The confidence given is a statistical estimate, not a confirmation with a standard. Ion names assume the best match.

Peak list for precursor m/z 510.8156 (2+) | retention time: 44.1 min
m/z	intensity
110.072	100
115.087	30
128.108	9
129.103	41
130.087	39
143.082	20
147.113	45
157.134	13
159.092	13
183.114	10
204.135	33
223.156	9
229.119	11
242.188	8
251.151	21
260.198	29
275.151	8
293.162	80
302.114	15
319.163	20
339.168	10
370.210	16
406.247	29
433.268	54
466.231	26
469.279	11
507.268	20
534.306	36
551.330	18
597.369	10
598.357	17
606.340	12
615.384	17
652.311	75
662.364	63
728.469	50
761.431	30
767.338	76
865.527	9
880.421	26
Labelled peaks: {"110.072": "imm. H", "293.162": "b2", "662.364": "b5", "433.268": "y7++", "728.469": "y6", "147.113": "y1", "129.103": "y1-H2O", "130.087": "y1-NH3", "534.306": "b4", "761.431": "b6", "260.198": "y2", "406.247": "b3", "251.151": "int. HL", "507.268": "int. HLQQ", "615.384": "y5", "598.357": "y5-NH3", "370.210": "int. LQQ", "469.279": "int. LQQV", "865.527": "y7", "223.156": "int. HL-CO", "128.108": "a1", "242.188": "y2-H2O", "275.151": "b2-H2O"}
Plausible peptides:
1. (+42.01)-LHLQQVLK (confident, 99%)
Chemical formula: C47H81N13O12; Monoisotopic mass: 1019.6128 Da; Explained intensity: 64%; From protein: Phosphoethanolamine/phosphocholine phosphatase (PHOSPHO1, Q8TCT1); Observed mass: 1019.617 Da; Stretches of unproven order: none

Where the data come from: Origin (species): Homo sapiens. Protease: trypsin. Fragmentation by HCD.